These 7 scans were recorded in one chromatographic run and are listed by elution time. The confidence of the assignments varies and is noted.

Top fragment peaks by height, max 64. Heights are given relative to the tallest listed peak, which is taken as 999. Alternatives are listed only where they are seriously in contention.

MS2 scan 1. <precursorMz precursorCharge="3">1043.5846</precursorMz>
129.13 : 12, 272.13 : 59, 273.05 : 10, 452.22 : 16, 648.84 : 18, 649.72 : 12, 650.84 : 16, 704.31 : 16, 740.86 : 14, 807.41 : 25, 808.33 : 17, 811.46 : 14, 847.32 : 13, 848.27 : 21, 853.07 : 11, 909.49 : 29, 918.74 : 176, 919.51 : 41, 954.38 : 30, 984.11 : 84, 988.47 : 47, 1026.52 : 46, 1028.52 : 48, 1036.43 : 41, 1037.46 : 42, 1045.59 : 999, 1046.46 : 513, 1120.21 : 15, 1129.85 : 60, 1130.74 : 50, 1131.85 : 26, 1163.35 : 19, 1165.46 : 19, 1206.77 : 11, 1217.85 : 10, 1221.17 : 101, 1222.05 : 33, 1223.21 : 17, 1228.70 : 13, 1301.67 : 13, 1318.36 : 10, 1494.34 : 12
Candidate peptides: none found

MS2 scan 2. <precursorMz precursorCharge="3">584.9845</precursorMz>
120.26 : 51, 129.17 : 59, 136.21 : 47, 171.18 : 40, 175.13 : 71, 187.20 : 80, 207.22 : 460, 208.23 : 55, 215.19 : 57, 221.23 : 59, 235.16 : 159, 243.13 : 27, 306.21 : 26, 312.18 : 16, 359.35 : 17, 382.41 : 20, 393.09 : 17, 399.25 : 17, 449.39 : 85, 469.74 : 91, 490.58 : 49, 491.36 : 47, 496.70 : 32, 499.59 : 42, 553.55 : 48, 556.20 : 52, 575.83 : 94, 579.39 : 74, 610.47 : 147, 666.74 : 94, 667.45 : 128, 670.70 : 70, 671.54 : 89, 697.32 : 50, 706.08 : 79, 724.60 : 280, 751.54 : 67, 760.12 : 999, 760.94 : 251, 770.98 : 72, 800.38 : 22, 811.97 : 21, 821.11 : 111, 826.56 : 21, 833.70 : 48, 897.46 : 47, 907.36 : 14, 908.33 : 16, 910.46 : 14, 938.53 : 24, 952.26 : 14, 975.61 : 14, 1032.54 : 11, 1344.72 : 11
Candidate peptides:
  SFADINLYREQIKR, firm
Modifications: none; Share of listed intensity explained: 55%; Bonds covered: 8 of 13
Fragment matches: 120.26 is imm F | 136.21 is imm Y | 175.13 is y(1) | 207.22 is a(2) | 235.16 is b(2) | 306.21 is b(3) | 496.70 is y(7)++ | 553.55 is y(8)++ | 556.20 is y(13)+++ | 610.47 is y(9)++ | 666.74 is y(10)++ | 724.60 is y(11)++ | 760.12 is y(12)++ | 833.70 is y(13)++

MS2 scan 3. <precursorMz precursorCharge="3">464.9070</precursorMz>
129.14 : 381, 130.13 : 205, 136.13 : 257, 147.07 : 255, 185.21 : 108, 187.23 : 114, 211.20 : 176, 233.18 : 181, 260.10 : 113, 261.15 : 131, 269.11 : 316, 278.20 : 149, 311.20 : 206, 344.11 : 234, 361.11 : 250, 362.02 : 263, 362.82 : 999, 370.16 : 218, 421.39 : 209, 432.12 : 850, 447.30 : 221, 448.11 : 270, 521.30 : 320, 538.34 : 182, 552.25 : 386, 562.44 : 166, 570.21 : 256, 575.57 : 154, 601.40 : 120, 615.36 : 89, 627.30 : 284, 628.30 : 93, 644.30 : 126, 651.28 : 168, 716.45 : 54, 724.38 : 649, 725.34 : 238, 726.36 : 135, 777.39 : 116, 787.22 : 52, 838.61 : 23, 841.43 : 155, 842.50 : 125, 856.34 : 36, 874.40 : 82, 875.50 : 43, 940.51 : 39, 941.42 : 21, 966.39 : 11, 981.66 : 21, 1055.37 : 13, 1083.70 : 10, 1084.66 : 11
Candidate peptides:
  MHTISVPYSVMK, good
Modifications: none; Share of listed intensity explained: 50%; Bonds covered: 8 of 11
Fragment matches: 129.14 is y(1)-H2O | 136.13 is imm Y | 147.07 is y(1) | 260.10 is y(2)-H2O | 261.15 is y(2)-NH3 | 269.11 is b(2) | 278.20 is y(2) | 362.82 is y(6)++ | 370.16 is b(3) | 421.39 is y(11)+++ | 552.25 is b(5)-H2O | 570.21 is b(5) | 627.30 is y(5) | 628.30 is y(5) 13C | 651.28 is b(6)-H2O | 724.38 is y(6) | 725.34 is y(6) 13C

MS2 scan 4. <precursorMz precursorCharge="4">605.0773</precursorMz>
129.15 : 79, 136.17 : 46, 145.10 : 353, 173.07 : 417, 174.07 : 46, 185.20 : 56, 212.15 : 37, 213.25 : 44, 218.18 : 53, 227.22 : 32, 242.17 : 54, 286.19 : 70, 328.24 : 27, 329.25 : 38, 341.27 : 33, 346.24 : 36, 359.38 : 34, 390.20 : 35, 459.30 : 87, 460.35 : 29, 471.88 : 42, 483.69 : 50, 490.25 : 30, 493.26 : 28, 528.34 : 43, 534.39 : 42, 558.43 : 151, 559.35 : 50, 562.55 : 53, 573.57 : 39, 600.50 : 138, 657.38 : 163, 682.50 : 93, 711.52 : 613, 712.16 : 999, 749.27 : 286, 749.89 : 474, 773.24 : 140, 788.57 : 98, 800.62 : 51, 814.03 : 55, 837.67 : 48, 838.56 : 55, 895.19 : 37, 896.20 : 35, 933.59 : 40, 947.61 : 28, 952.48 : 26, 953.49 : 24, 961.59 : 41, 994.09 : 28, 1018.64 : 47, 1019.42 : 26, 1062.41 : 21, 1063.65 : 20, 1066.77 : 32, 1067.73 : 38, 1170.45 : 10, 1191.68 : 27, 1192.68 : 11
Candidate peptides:
  TALPNMDREAKDQYLLVIQAK, firm
Modifications: none; Share of listed intensity explained: 46%; Bonds covered: 8 of 20
Fragment matches: 129.15 is y(1)-H2O | 136.17 is imm Y | 145.10 is a(2) | 173.07 is b(2) | 218.18 is y(2) | 286.19 is b(3) | 328.24 is y(3)-H2O | 329.25 is y(3)-NH3 | 346.24 is y(3) | 459.30 is y(4) | 460.35 is y(4) 13C | 558.43 is y(5) | 559.35 is y(5) 13C | 600.50 is precursor-H2O++++ | 711.52 is y(18)+++ | 749.27 is y(19)+++ | 773.24 is y(20)+++ | 947.61 is y(8) | 1066.77 is y(18)++

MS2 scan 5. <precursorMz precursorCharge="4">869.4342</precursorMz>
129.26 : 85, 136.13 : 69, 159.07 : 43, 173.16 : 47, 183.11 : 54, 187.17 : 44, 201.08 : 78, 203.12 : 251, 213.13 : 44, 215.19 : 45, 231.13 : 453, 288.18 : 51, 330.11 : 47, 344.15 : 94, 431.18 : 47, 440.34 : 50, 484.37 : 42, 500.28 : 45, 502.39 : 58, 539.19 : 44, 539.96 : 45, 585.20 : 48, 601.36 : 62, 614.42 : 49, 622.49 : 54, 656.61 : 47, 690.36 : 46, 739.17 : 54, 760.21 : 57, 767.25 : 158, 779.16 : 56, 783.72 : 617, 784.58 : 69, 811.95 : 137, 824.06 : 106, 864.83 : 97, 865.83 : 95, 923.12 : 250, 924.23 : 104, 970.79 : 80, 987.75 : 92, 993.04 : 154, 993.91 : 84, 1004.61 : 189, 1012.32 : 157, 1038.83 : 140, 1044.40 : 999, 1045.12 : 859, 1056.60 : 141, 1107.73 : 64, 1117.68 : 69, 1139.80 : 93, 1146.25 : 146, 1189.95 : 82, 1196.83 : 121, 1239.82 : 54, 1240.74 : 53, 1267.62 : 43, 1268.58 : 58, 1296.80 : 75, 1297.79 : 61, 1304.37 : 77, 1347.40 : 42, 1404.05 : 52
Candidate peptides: not identified

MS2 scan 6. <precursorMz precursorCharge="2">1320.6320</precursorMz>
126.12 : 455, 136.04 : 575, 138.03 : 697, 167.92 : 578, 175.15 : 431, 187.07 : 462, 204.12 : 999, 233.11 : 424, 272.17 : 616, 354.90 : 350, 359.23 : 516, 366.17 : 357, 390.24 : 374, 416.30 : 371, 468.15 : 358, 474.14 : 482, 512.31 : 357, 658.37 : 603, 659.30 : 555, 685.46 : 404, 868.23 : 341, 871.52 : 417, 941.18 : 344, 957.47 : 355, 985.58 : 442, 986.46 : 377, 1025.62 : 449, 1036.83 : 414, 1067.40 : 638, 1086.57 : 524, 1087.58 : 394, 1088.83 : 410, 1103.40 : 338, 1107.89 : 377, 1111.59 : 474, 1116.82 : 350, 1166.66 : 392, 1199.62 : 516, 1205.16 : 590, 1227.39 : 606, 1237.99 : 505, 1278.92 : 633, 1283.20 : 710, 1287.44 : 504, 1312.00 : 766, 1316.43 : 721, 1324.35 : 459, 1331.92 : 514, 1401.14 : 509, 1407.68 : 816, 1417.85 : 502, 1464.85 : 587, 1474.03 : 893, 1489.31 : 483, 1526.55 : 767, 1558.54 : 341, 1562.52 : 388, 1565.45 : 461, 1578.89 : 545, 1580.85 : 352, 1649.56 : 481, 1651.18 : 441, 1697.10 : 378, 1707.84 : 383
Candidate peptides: none found

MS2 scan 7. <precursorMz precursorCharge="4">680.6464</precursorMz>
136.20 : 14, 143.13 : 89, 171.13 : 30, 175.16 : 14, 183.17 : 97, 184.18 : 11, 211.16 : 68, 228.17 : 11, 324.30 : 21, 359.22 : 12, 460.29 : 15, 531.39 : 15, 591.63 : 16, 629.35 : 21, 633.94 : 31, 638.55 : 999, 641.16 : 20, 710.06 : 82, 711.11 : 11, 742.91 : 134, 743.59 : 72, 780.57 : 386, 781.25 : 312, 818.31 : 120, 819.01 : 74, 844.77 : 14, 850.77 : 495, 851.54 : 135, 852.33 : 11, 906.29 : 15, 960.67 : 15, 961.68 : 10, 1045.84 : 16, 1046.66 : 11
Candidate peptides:
  GLPILVELLRIDNDRVVCAVATALR, firm
Modifications: none; Share of listed intensity explained: 49%; Bonds covered: 5 of 24
Fragment matches: 143.13 is a(2) | 171.13 is b(2) | 710.06 is y(19)+++ | 742.91 is y(20)+++ or y(14)-H2O++ | 780.57 is y(21)+++ | 781.25 is b(14)++ | 818.31 is y(22)+++ | 850.77 is y(23)+++ or b(15)-H2O++

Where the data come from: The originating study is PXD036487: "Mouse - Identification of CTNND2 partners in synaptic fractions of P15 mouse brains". In terms of species, the sample is from Mus musculus. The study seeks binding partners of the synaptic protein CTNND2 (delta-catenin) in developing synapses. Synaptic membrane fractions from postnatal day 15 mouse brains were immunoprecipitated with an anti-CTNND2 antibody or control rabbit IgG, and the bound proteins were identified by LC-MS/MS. Sample details: strain: Swiss; material: brain synaptic membrane fraction; time: postnatal day 15. The digestion used trypsin. Fragmentation was carried out by HCD, with Orbitrap Fusion as the instrument. Fragments were measured at unit resolution, so match them within 0.5 m/z.